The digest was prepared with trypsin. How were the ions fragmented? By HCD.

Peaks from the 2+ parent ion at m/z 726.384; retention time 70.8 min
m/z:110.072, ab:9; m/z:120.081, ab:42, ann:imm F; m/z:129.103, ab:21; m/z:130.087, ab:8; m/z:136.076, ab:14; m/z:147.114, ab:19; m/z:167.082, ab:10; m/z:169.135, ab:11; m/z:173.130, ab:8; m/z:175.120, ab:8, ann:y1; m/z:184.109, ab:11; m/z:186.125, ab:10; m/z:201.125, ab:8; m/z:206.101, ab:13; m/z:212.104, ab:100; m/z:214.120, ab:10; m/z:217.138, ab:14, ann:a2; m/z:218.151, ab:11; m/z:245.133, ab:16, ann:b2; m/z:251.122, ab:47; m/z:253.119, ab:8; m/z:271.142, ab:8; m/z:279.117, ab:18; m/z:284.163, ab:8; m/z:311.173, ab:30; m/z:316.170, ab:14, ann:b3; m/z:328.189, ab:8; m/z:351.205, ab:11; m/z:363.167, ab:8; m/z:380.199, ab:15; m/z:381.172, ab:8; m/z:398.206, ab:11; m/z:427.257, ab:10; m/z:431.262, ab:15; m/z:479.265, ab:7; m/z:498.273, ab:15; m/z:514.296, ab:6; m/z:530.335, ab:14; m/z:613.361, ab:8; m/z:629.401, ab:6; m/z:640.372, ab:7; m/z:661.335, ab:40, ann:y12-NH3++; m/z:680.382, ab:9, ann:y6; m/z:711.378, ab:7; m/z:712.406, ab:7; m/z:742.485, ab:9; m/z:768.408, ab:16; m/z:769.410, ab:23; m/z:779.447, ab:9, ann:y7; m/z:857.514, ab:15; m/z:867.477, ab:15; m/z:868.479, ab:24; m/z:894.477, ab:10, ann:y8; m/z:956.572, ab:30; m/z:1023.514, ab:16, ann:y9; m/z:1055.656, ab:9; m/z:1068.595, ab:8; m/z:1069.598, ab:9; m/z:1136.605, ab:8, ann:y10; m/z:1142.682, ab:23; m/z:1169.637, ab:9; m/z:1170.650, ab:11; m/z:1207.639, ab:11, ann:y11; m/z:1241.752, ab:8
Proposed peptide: LMAIEDVFSITGR 99%
PTMs: none; Formula: C64H106N16O20S; Matched intensity: 21%; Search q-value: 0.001; Observed mass: 1450.753 Da; Cleavage: one end was not made by the enzyme; Stretches of unproven order: L1-M2, F8-G12